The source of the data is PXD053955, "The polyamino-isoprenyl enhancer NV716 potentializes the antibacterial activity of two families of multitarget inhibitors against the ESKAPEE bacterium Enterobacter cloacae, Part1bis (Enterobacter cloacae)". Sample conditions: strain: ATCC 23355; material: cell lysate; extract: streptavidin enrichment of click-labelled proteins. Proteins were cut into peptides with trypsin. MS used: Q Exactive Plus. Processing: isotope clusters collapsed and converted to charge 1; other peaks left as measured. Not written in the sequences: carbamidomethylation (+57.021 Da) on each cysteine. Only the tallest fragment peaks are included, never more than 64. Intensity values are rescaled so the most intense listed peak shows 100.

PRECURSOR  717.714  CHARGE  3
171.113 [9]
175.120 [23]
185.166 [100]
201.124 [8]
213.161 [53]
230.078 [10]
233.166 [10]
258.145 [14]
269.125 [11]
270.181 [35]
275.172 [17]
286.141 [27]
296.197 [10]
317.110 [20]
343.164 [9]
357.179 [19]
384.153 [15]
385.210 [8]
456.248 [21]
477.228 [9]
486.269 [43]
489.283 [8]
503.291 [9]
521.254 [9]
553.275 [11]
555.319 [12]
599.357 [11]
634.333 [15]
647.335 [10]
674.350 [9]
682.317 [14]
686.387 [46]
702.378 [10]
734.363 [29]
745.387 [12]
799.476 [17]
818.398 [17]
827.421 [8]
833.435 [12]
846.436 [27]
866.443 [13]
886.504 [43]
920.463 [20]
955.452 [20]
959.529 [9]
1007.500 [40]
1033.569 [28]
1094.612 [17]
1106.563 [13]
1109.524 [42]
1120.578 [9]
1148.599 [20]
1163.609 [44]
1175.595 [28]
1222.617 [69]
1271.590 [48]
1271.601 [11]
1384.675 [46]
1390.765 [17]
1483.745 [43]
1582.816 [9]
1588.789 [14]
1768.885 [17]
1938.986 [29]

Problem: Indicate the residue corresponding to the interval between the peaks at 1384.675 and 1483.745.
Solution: Peak-to-peak difference 99.070; matches valine (V), residue mass 99.068.

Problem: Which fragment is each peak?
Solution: y2 (275.172); y7 (818.398); y8 (955.452); y11 (1271.590); y12 (1384.675); y13 (1483.745); y14 (1582.816); y15^2 (827.421); y16 (1768.885); y18 (1938.986); b2 (213.161); b3 (270.181); y2-NH3 (258.145); a2 (185.166); int(GID) (286.141); int(IDQ) (357.179); int(VGID) (385.210)

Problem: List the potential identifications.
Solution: {"IVGIDAVVLSTQHAEDIDQK": "99%"}

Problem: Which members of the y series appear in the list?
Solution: y2, y7, y8, y11, y12, y13, y14, y15, y16 and y18.

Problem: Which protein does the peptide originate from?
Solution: S-adenosylmethionine synthase (metK, A0AAW6NSW4), residues 178 to 197.

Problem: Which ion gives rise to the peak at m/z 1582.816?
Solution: The identity of the m/z 1582.816 peak is y14: the last 14 residues (VVLSTQHAEDIDQK), charge 1+.